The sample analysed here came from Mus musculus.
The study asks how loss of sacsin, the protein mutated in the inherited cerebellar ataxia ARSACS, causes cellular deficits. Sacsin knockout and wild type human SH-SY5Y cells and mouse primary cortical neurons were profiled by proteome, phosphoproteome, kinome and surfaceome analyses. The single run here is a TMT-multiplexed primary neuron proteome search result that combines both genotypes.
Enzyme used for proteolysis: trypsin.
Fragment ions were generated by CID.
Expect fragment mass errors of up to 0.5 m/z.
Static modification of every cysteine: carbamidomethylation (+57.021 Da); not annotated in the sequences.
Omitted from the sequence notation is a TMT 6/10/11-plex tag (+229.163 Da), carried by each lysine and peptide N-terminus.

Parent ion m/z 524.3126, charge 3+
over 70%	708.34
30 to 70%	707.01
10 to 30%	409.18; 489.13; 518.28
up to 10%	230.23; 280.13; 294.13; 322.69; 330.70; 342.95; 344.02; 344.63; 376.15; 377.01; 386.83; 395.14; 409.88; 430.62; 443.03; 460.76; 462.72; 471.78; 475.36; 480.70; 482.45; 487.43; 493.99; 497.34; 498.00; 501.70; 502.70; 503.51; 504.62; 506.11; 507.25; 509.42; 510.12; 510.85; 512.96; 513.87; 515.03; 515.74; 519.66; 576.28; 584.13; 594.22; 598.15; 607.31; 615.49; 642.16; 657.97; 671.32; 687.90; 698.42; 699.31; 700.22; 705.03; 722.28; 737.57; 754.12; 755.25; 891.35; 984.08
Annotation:
294.13: b1++
376.15: y1
377.01: y1 13C
409.18: b3++
489.13: b4++
518.28: parent-H2O+++
576.28: y3-H2O
594.22: y3
671.32: b2-NH3
754.12: y4
755.25: y4 13C
Likeliest peptide: KTECAFK 0.95
Intensity explained: 23% | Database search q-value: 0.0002 | Source protein: Semaphorin-4A (Sema4a, Q62178)